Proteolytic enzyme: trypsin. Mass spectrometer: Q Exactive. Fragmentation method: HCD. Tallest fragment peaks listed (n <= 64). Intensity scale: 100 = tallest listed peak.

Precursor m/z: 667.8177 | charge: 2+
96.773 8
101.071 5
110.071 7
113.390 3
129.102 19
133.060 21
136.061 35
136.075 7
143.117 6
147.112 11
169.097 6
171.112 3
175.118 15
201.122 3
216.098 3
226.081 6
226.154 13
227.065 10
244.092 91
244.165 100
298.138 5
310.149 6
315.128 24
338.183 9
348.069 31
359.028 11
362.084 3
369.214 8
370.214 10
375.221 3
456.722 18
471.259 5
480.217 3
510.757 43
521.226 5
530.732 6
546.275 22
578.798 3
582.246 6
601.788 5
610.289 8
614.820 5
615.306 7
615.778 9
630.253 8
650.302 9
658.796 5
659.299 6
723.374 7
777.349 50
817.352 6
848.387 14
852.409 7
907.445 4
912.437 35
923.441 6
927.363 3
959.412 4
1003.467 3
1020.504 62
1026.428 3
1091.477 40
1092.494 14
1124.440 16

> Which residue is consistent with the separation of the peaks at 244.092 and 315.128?
Gap of 71.036 observed, consistent with residue mass 71.037 for alanine (A).

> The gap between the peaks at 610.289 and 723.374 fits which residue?
The two peaks differ by 113.085; this matches leucine or isoleucine (L/I), residue mass 113.084.

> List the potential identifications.
DQAPAELNHDPK, very high, 99%

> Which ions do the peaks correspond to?
y1 +K 147.112; y2 +P 244.165; y5 +NHD 610.289; y6 +L 723.374; y7 +E 852.409; y9 +PA 1020.504; y9^2 510.757; y10^2 +A 546.275; b2 +DQ 244.092; b3 +A 315.128; b10 1091.477; y1-H2O 129.102; y2-H2O 226.154; y11-NH3^2 601.788; b2-H2O 226.081; b2-NH3 227.065; b9-NH3 959.412; b9-NH3^2 480.217; a2 216.098; parent-NH3^2 659.299; int. AP 169.097; int. PAE 298.138; Imm-Q 101.071; Imm-H 110.071

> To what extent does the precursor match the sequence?
-4.0 ppm, based on a calculated m/z of 667.8204.

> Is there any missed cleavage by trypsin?
There are none.